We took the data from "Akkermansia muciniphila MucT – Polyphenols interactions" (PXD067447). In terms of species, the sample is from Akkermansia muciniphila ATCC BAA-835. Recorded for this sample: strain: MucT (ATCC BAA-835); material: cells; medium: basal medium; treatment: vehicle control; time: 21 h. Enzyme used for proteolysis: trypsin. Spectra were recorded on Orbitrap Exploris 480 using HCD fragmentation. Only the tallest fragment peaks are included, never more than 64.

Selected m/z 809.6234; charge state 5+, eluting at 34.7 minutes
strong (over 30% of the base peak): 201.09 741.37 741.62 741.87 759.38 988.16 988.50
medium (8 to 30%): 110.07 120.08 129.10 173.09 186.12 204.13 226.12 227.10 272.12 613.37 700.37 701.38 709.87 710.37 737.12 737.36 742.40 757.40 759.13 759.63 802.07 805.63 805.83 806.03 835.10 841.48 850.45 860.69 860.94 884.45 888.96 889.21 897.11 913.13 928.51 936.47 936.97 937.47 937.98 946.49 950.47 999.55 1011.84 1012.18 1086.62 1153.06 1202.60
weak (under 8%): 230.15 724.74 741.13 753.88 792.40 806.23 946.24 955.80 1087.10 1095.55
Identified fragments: y5 (613.37), y6 +E (742.40), y7 +V (841.48), y8 +S (928.51), y9 +A (999.55), y18^2 (936.97), y29^3 (988.16), b22^2 (1086.62), b22^3 (724.74), precursor-H2O^5 (806.03), precursor-NH3^5 (806.23), imm F (120.08), y18^2 M+1 (937.47), y29^3 M+1 (988.50)
Top hit: KLTGKPTISVGSVGLKGDFTNAFDGGPEAEAASVEPLVER, probability 60% / something else, probability 40%
Neutral mass: 4043.081 Da